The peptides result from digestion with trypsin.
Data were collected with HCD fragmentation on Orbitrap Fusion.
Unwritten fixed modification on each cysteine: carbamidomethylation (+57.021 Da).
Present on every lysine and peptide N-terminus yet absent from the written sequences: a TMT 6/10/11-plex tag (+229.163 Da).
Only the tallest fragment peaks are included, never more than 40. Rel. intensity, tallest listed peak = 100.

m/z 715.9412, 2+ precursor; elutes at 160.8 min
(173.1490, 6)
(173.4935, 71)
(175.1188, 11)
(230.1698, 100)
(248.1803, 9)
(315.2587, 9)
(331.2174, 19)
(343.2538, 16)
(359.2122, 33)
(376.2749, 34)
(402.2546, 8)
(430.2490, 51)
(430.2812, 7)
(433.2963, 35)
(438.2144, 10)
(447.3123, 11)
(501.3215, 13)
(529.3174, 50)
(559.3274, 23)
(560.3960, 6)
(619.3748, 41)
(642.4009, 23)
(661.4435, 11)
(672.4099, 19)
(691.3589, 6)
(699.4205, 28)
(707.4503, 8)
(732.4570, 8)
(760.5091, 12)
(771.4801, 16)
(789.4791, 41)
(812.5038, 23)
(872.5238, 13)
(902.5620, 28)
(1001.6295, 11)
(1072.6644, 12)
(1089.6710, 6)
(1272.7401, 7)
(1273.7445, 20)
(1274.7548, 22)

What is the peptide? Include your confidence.
EAVLGLWGK
Assignment confidence: near certain, 99%
Not ruled out: none

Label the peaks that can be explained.
376.2749: y1
433.2963: y2
619.3748: y3
732.4570: y4
789.4791: y5
902.5620: y6
1001.6295: y7
501.3215: y7++
1072.6644: y8
359.2122: b1
430.2490: b2
529.3174: b3
642.4009: b4
699.4205: b5
812.5038: b6
331.2174: a1
402.2546: a2
230.1698: cleaved tag
Looks chimeric with: LSEIVTLAK [z=2] - y2 447.3123, b3 559.3274, y3 560.3960, y4 661.4435, b4 672.4099, y5 760.5091, b5 771.4801, b6 872.5238, y8 1089.6710